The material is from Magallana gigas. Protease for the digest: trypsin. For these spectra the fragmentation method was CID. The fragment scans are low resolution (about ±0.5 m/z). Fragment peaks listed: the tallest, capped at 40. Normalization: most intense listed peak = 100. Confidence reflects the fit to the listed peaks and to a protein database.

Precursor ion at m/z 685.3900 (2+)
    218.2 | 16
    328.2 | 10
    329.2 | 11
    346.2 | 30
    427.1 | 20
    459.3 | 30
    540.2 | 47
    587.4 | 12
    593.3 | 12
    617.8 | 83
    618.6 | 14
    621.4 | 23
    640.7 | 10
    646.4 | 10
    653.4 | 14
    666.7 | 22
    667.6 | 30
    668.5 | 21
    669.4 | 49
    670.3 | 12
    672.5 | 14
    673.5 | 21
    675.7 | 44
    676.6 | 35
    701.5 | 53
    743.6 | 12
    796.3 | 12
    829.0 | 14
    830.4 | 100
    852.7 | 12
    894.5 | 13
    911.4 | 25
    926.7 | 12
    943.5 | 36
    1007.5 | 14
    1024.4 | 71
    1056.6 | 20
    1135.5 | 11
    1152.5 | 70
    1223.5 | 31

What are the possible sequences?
{"ALELIENQLQAK": 0.99}

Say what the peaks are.
- 218.2: y2
- 328.2: y3-H2O
- 329.2: y3-NH3
- 346.2: y3
- 427.1: b4
- 459.3: y4
- 540.2: b5
- 587.4: y5
- 593.3: y10^2
- 669.4: b6
- 670.3: b6 iso1
- 701.5: y6
- 830.4: y7
- 894.5: b8-NH3
- 911.4: b8
- 943.5: y8
- 1007.5: b9-NH3
- 1024.4: b9
- 1056.6: y9
- 1135.5: b10-NH3
- 1152.5: b10
- 1223.5: b11